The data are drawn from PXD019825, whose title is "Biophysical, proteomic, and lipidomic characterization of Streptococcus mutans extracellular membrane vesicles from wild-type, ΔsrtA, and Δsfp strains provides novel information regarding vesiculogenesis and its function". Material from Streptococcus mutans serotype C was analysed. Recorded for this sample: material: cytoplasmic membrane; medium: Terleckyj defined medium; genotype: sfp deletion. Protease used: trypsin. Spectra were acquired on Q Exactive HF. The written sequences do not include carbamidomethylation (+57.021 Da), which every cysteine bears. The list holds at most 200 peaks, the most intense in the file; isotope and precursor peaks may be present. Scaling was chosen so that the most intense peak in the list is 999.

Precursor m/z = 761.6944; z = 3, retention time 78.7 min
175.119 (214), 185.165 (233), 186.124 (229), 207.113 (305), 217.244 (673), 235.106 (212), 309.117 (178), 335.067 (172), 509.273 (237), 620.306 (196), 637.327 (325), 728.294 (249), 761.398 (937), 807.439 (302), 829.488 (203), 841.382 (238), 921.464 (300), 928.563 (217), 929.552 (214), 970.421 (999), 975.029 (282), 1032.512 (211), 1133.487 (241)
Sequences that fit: {"VDDNHFLEYTQNGLQTNFK": 0.90}
Modifications: none; Chemical formula: C101H147N27O34; Error: +0.4 ppm; Share of listed intensity explained: 45%; Cleavages seen: 8 of 18; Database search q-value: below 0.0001; Source protein: SRPBCC family protein (IGS65_007940, A0AAX1K1N2); Protein's organism: Streptococcus mutans; Measured neutral mass: 2282.061 Da; Order taken from the database: V1-F6, T10-Q11, G13-L14, T16-K19
Peaks accounted for: 509.273 [y_4]; 620.306 [y_5-NH3]; 637.327 [y_5]; 728.294 [b_6]; 807.439 [y_7]; 841.382 [b_7]; 921.464 [y_8]; 970.421 [b_8]; 1032.512 [y_9-NH3]; 1133.487 [b_9]